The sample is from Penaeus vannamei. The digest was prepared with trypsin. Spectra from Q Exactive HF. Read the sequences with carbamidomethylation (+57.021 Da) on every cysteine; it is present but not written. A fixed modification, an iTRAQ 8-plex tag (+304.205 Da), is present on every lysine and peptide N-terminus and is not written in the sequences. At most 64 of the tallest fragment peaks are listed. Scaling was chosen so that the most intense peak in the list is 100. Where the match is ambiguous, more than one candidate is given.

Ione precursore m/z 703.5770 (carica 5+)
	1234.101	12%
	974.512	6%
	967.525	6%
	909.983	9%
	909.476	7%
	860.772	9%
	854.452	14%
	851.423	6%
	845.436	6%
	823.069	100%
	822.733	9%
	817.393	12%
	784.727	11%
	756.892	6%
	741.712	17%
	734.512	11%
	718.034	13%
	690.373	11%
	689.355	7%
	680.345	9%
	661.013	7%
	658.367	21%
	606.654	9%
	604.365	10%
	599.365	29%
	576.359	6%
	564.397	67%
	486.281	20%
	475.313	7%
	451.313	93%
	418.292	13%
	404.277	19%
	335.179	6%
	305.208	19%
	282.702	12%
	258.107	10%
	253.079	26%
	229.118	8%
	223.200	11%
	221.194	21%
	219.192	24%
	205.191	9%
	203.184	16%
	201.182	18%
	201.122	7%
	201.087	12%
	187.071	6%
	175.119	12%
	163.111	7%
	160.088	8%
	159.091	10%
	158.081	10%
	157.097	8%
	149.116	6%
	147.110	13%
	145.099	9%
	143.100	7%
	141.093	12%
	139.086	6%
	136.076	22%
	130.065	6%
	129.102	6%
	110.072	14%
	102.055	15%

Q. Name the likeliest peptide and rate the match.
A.
1. IEKWEEEHQYGNAEDIAEGIIK: high, 99%

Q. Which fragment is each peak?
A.
102.055	imm E
110.072	imm H
136.076	imm Y
159.091	imm W
187.071	int EG
201.087	int AE
201.122	int DI-CO
229.118	int DI
258.107	int AEG
282.702	y2++
418.292	b1
451.313	y1
564.397	y2
606.654	b9+++
661.013	b10+++
718.034	b12+++
734.512	y4
741.712	b13+++
784.727	b14+++
823.069	b15+++
860.772	b16+++
909.476	b9++
909.983	b9++ iso1
1234.101	b15++

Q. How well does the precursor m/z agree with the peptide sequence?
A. Calculated m/z: 703.5784; error: -2.0 ppm.

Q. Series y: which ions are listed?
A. y1, y2 and y4.